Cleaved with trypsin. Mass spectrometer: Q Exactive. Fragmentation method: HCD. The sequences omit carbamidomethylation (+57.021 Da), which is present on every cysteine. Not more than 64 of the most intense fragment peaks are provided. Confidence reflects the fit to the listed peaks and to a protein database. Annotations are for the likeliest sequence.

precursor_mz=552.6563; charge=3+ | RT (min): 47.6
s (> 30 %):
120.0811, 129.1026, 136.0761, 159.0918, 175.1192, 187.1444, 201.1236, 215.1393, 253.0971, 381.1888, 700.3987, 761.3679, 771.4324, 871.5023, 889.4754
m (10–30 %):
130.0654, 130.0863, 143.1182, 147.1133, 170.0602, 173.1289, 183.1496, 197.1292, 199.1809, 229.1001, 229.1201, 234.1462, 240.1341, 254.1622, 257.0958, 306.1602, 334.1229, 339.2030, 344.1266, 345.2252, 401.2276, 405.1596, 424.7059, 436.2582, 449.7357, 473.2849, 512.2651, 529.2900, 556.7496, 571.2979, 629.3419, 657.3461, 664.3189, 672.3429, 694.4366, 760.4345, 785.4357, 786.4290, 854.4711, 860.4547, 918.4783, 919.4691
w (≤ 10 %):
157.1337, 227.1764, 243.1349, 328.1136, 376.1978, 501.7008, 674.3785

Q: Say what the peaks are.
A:
- 147.11: y1+ +K
- 234.15: y2+ +S
- 871.50: y7+
- 436.26: y7++
- 254.16: b2+ +RP
- 401.23: b3+ +F
- 529.29: b4+ +Q
- 657.35: b5+ +Q
- 785.44: b6+ +K
- 129.10: y1-H2O+
- 130.09: y1-NH3+
- 854.47: y7-NH3+
- 512.27: b4-NH3+
- 339.20: internal PLQ
- 629.34: internal PFQQK
- 120.08: imm(F)
- 159.09: imm(W)

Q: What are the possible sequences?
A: RPFQQKPLQLWSK
Confidence: 99%
Another precursor seems to contribute: TLESSIQGLR, charge 2, m/z 552.31; its peaks: y1+ 175.12, b2+ 215.14, y3+ 345.23, y4+ 473.28, y7+ 760.43, y8+ 889.48